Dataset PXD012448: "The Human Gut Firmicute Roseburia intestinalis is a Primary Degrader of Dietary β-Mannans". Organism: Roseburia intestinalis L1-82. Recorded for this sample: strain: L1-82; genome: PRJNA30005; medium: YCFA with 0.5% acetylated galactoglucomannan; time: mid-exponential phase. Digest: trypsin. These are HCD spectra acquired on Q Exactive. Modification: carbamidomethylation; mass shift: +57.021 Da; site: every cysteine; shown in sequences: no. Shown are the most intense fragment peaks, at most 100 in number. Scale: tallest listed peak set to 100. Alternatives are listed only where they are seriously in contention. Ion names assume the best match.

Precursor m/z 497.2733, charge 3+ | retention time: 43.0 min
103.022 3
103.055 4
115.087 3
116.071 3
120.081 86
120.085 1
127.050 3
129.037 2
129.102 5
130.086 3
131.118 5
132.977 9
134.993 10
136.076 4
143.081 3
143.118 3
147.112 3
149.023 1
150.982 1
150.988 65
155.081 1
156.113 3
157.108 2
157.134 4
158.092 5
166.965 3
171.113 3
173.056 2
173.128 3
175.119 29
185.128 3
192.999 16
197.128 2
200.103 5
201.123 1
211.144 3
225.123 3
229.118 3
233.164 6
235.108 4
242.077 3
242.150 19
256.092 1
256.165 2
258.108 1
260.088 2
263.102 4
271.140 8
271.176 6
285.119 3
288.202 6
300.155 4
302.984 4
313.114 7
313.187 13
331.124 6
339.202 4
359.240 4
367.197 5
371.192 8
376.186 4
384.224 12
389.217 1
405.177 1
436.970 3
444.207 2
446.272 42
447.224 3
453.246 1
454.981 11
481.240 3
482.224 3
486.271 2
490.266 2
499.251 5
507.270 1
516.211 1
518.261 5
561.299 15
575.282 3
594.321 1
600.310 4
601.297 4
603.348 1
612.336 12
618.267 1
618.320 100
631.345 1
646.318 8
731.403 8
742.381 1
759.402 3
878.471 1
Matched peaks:
  175.119 y1 +R
  288.202 y2 +I
  359.240 y3 +A
  446.272 y4 +S
  561.299 y5 +D
  618.320 y6 +G
  731.403 y7 +I
  878.471 y8 +F
  242.150 b2 +IQ
  313.187 b3 +A
  384.224 b4 +A
  612.336 b6 +ID
  759.402 b7 +F
  157.108 y1-18
  158.092 y1-17
  271.176 y2-17
  600.310 y6-18
  601.297 y6-17
  225.123 b2-17
  367.197 b4-17
  594.321 b6-18
  742.381 b7-17
  115.087 AA-28 internal
  143.081 AA internal
  143.118 IG-28 internal
  157.134 AI-28 internal
  171.113 IG internal
  173.056 GD internal
  185.128 AI internal
  200.103 QA internal
  201.123 ID-28 internal
  229.118 ID internal
  235.108 DF-28 internal
  242.077 GDS-18 internal
  256.165 AAI internal
  260.088 GDS internal
  263.102 DF internal
  271.140 QAA internal
  300.155 AID internal
  331.124 GDSA internal
  371.192 AAID internal
  376.186 IDF internal
  447.224 AIDF internal
  120.081 F immonium
Best candidate: IQAAIDFIGDSAIR (0.95)
Modifications: none
Molecular formula: C66H108N18O21
Calculated mass: 1488.7936 Da
Precursor mass error: +3.0 ppm
Share of listed intensity explained: 66%
Measured neutral mass: 1488.798 Da
Order not shown by the fragments: I1-Q2, I5-D6